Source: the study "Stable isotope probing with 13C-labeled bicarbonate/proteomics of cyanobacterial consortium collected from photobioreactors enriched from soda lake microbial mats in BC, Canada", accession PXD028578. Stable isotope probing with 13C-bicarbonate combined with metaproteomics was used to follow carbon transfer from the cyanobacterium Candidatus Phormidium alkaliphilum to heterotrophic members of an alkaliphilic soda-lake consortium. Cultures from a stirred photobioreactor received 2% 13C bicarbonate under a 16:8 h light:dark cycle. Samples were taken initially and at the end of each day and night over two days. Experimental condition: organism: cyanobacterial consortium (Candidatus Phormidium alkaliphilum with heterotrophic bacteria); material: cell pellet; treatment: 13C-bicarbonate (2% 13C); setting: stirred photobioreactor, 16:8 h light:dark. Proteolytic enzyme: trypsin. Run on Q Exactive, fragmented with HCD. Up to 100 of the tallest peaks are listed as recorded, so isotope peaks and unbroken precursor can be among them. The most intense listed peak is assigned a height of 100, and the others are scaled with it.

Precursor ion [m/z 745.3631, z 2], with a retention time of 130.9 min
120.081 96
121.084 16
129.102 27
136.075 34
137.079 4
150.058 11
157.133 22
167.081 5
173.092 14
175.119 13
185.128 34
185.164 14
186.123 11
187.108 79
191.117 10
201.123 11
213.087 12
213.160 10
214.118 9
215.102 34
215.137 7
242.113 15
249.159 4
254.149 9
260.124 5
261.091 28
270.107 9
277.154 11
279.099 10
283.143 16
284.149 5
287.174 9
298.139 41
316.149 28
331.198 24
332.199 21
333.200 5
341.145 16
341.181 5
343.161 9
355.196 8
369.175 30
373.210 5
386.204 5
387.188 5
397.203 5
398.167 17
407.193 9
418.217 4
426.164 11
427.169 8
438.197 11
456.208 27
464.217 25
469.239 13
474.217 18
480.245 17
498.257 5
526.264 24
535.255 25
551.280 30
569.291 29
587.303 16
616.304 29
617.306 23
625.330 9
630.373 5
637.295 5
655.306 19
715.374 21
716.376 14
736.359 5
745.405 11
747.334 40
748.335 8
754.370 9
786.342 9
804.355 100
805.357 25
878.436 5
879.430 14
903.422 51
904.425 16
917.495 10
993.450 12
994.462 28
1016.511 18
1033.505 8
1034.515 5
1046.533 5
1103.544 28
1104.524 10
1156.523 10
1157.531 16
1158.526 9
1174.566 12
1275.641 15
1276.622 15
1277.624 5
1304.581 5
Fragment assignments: y1 +M = 150.058; y2 +E = 279.099; y3 +K = 407.193; y4 +G = 464.217; y5 +A = 535.255; y7 +PD = 747.334; y8 +G = 804.355; y9 +V = 903.422; y10 +L = 1016.511; y11 +S = 1103.544; y12 +A = 1174.566; b2 +DV = 215.102; b3 +T = 316.149; b4 +A = 387.188; b5 +S = 474.217; b6 +L = 587.303; y2-18 = 261.091; y8-18 = 786.342; b3-18 = 298.139; b4-18 = 369.175; b5-18 = 456.208; b6-18 = 569.291; a2 = 187.108; prec-18(2+) = 736.359; internal TA = 173.092; internal LV-28 = 185.164; internal GK = 186.123; internal VT = 201.123; internal PD = 213.087; internal LV = 213.160; internal TAS-18 = 242.113; internal VGP = 254.149; internal TAS = 260.124; internal GPD = 270.107; internal GPDA = 341.145; internal TASL = 373.210; internal AGKE = 386.204; internal PDAGK = 469.239; y7 13C = 748.335; y8 13C = 805.357; y9 13C = 904.425
Top candidate: DVTASLVGPDAGKEM
Assignment confidence: 0.99
Alternative assignments: none
PTMs: none
Precursor mass error: -0.9 ppm
Bonds covered: 12 of 14
Observed mass: 1488.712 Da
Termini: one end was not made by the enzyme